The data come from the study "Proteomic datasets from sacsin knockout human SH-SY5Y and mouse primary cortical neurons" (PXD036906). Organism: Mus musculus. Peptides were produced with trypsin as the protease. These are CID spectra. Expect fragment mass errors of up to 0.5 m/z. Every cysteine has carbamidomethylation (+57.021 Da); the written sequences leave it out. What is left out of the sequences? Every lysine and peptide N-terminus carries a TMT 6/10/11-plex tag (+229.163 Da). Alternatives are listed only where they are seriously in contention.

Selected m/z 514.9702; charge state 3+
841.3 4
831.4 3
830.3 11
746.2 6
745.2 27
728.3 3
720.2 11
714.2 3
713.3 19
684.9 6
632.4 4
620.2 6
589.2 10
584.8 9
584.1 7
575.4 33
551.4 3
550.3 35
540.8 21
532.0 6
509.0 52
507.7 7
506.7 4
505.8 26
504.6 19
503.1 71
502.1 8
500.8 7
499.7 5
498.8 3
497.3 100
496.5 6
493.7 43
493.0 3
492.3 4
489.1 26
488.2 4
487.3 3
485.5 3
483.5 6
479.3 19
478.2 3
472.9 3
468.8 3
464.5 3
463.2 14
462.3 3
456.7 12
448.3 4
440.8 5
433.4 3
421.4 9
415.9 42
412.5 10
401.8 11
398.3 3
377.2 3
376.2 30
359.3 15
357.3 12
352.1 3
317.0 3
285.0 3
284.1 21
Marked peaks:
- y1, 376.2
- y2, 463.2
- y3, 550.3
- y4, 713.3
- y4^2+, 357.3
- y6^2+, 462.3
- b4^2+, 359.3
- b5, 830.3
- b5^2+, 415.9
- b6^2+, 497.3
- b7^2+, 540.8
- b8^2+, 584.8
- b8-H2O^2+, 575.4
- prec-H2O^3+, 509.0
- y1 isotope, 377.2
- y3 isotope, 551.4
- y4 isotope, 714.2
- b5 isotope, 831.4
Leading candidate: YLNPLYSSK [confident]
Modifications: only the fixed ones
Molecular formula: C67[13C]8H117N13[15N]2O19
Calculated mass: 1541.8859 Da
Matched intensity: 47%
Cleavages seen: 6 of 8
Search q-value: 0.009
Protein match: Phosphatidylinositol-3,5-bisphosphate 3-phosphatase MTMR6 (Mtmr6, Q8VE11)
Species: Mus musculus
Neutral mass: 1541.889 Da
Residues the ladder does not order: Y1-N3